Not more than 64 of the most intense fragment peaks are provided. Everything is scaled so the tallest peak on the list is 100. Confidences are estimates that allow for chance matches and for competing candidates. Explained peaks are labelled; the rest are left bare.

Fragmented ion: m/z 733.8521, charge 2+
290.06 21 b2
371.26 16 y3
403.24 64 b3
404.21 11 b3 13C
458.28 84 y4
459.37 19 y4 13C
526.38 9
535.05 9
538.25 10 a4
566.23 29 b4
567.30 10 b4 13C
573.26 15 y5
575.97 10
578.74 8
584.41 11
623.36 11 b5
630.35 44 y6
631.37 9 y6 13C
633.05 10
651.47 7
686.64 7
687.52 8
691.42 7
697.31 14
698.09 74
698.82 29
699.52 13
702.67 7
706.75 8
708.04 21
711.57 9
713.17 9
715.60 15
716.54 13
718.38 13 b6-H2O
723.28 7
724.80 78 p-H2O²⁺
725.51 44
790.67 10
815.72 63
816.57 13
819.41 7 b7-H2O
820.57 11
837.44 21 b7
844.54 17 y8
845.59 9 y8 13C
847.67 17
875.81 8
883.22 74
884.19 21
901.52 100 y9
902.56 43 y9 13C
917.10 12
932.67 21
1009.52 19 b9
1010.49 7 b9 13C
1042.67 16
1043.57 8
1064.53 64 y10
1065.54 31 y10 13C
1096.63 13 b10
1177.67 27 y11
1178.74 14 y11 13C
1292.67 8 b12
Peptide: C[Carbamidomethyl]ELYGITGDSPVR
ID confidence: 99%
Calculated monoisotopic mass: 1465.6871 Da; Precursor mass error: +1.7 ppm; Matched intensity: 57%; Bond coverage: 9 of 12; Measured neutral mass: 1465.690 Da; Order not fixed by the main ion series: C1-E2, I6-T7, P11-V12

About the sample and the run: Source species: Eubacterium limosum. Sample details: strain: ATCC 8486; material: cells; medium: defined medium with 50 mM proline betaine; treatment: growth substrate proline betaine. The peptides result from digestion with trypsin. Instrument for these spectra: Orbitrap Fusion. MS2 resolution: low (0.5 m/z tolerance).